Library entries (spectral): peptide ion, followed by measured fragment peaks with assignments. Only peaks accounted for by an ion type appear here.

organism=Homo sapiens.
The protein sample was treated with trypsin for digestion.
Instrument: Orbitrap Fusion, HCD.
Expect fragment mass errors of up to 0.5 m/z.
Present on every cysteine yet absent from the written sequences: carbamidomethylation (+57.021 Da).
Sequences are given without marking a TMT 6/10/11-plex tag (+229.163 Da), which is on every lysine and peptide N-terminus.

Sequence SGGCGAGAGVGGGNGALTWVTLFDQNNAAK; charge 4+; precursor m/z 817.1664
376.34/986 [y1] 377.30/255 [y1 iso1] 388.84/595 [b7 2+]
447.39/860 [y2] 518.49/320 [y3] 591.37/171 [b4]
632.45/285 [y4] 648.39/284 [b5] 673.32/203 [b15 2+]
719.40/335 [b6] 746.52/239 [y5] 776.49/688 [b7]
777.51/207 [b7 iso1] 819.50/470 [a8] 847.52/509 [b8]
857.55/184 [y6-NH3] 874.60/228 [y6] 904.52/1000 [b9]
905.48/444 [b9 iso1] 989.70/381 [y7 or y16 2+] 1003.66/436 [b10]
1060.75/165 [b11] 1136.74/286 [y8] 1137.68/231 [y8 iso1]
1249.83/182 [y9] 1350.94/183 [y10]
Reliability: 99%

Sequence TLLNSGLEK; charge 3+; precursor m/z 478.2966
303.27/47 [a1] 331.29/271 [b1] 370.90/213 [b5-H2O 2+]
376.32/735 [y1] 377.28/207 [y1 iso1] 416.34/152 [a2]
444.41/491 [b2] 445.40/69 [b2 iso1] 487.38/185 [y2-H2O]
488.32/54 [y2-H2O iso1] 505.38/1000 [y2] 506.34/155 [y2 iso1]
557.52/473 [b3] 558.54/100 [b3 iso1] 618.49/190 [y3]
671.56/302 [b4] 672.58/63 [b4 iso1] 675.55/168 [y4]
676.55/50 [y4 iso1] 740.54/73 [b5-H2O] 758.59/130 [b5]
762.64/73 [y5] 797.56/104 [b6-H2O] 815.62/459 [b6]
816.63/118 [b6 iso1]
Reliability: 99%

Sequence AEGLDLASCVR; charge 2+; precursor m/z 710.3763
175.16/427 [y1] 273.32/164 [a1] 301.34/440 [b1]
402.42/156 [a2] 412.31/127 [b2-H2O] 430.38/1000 [b2]
434.28/133 [y3] 487.36/152 [b3] 600.57/132 [b4]
701.56/422 [prec-H2O 2+] 705.53/916 [y6] 715.53/860 [b5]
828.64/347 [b6] 899.64/336 [b7] 986.73/189 [b8]
990.68/363 [y9] 1119.70/233 [y10] 1146.73/125 [b9]
Reliability: 99%

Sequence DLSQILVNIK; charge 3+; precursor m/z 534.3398
345.26/64 [b1] 376.40/989 [y1] 377.38/120 [y1 iso1]
458.29/103 [b2] 489.45/288 [y2] 527.42/122 [b3-H2O]
545.47/121 [b3] 546.39/38 [b3 iso1] 586.48/119 [y3-NH3]
603.53/630 [y3] 604.49/132 [y3 iso1] 645.54/78 [a4]
655.54/126 [b4-H2O] 673.50/1000 [b4] 674.46/234 [b4 iso1]
685.56/74 [y4-NH3] 702.60/390 [y4] 703.59/72 [y4 iso1]
768.63/88 [b5-H2O] 786.59/845 [b5] 787.54/192 [b5 iso1]
815.69/71 [y5] 899.71/248 [b6] 900.71/60 [b6 iso1]
998.79/39 [b7]
Reliability: 99%

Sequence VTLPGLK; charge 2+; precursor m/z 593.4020
301.26/176 [a1] 329.30/312 [b1] 376.30/387 [y1]
377.30/47 [y1 iso1] 430.38/418 [b2] 489.38/78 [y2]
515.38/119 [a3] 525.38/80 [b3-H2O] 529.49/48 [y3-NH3]
543.48/403 [b3] 546.46/53 [y3] 643.54/1000 [y4]
644.49/81 [y4 iso1] 756.64/152 [y5] 810.60/115 [b6]
857.71/285 [y6]
Reliability: 99%